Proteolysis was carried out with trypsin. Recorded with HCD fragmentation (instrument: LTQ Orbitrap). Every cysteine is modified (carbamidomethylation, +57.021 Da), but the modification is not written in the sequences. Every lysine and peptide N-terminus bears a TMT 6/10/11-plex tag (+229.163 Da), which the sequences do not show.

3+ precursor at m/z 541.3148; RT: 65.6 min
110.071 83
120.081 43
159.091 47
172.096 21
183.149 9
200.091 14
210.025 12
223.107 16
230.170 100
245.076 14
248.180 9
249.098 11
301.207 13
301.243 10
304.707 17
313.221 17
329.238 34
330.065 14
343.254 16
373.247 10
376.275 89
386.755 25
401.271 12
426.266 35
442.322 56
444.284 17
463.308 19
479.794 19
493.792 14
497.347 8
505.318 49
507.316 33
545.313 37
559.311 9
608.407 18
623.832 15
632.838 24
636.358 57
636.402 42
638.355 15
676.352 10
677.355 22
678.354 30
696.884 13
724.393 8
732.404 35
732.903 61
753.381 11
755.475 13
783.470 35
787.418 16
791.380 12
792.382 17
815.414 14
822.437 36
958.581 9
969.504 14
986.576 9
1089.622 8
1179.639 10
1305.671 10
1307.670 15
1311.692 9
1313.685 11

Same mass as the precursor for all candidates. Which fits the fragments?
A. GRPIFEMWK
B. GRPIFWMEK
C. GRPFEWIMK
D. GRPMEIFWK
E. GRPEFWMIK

B, peptide GRPIFWMEK.

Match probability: 0.99
Annotation: 230.170 (tag ion); 376.275 (y1); 636.358 (y3); 505.318 (y2); 159.091 (imm(W)); 120.081 (imm(F)); 636.402 (b4-NH3); 822.437 (y4); 426.266 (b2-NH3); 783.470 (b5-NH3); 623.832 (b8++); 493.792 (b6++); 969.504 (y5); 1179.639 (y7); 559.311 (b7++); 958.581 (a6); 986.576 (b6)